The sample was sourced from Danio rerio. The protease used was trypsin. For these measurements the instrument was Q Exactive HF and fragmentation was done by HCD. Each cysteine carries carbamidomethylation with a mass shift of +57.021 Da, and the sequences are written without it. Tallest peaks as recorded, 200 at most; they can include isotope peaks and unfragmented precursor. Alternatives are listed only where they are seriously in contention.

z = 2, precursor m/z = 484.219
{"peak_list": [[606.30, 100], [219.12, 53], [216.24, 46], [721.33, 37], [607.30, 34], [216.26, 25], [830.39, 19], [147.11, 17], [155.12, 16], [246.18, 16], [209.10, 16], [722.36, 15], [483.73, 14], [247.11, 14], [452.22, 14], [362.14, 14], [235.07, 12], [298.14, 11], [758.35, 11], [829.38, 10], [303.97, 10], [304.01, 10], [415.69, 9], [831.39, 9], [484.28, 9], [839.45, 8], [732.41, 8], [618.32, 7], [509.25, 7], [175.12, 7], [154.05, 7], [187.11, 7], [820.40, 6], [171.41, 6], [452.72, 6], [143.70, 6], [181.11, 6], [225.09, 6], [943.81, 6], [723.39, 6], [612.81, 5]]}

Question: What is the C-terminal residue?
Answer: R, arginine.

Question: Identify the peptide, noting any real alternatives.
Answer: {"M(+15.99)VDPNGYR": "99%"}

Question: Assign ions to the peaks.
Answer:
m/z 175.12: y1
m/z 219.12: a2
m/z 247.11: b2
m/z 298.14: b3-CH4SO
m/z 362.14: b3
m/z 452.22: prec-CH4SO^2
m/z 452.72: prec-CH4SO^2 13C
m/z 509.25: y4
m/z 606.30: y5
m/z 607.30: y5 13C
m/z 721.33: y6
m/z 820.40: y7

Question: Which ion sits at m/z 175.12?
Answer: The annotation at m/z 175.12 is y1, which stands for the last residue (R), charge 1+.